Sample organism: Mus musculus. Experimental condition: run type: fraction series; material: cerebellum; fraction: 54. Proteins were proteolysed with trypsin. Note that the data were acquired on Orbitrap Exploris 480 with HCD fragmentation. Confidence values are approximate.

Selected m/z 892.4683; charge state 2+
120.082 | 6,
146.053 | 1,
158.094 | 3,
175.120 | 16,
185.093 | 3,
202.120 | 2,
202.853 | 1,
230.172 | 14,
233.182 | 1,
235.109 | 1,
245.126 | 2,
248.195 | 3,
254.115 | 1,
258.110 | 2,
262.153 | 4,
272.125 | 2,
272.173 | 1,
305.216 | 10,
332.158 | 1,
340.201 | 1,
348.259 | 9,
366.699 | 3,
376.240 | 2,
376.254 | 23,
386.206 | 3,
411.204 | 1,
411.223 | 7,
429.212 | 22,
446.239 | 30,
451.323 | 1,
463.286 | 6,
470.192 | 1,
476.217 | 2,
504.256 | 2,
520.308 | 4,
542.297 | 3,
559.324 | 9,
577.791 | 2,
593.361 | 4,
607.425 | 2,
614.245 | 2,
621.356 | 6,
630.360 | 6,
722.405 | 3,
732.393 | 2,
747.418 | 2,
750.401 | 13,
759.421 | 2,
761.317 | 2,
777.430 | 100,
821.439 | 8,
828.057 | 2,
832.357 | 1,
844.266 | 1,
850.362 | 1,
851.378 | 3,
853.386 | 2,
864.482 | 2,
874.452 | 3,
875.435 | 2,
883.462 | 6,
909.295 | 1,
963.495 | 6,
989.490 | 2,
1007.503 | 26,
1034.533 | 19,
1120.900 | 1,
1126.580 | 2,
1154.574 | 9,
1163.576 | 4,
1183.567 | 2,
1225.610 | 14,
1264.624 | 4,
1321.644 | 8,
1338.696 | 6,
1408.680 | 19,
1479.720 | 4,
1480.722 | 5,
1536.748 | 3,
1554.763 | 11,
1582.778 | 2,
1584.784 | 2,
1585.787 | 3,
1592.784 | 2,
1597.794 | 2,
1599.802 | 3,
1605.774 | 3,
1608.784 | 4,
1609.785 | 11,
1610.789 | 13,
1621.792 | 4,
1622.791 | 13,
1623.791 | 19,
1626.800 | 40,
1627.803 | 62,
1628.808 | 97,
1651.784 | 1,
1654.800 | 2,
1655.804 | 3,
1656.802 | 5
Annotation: 175.12 = y1 | 262.15 = y2 | 446.24 = y4 | 559.32 = y5 | 630.36 = y6 | 777.43 = y7 | 963.50 = y9 | 1034.53 = y10 | 1163.58 = y11 | 1264.62 = y12 | 1321.64 = y13 | 1408.68 = y14 | 376.25 = b1 | 463.29 = b2 | 520.31 = b3 | 621.36 = b4 | 750.40 = b5 | 821.44 = b6 | 1007.50 = b8 | 1154.57 = b9 | 1225.61 = b10 | 1338.70 = b11 | 158.09 = y1-NH3 | 245.13 = y2-NH3 | 332.16 = y3-NH3 | 429.21 = y4-NH3 | 542.30 = y5-NH3 | 759.42 = y7-H2O | 875.44 = y8-NH3 | 732.39 = b5-H2O | 989.49 = b8-H2O | 348.26 = a1 | 593.36 = a4 | 722.41 = a5 | 1126.58 = a9 | 883.46 = prec-H2O 2+ | 185.09 = internal PS | 254.12 = internal EAA-H2O | 258.11 = internal AAD | 272.13 = internal EAA | 120.08 = imm F | 305.22 = cleaved tag
Putative IDs:
1. [+304.2071]-ASGTEAADFALPSSR, probability 99%
Precursor mass error: +8.3 ppm; Cleavages seen: 12 of 14; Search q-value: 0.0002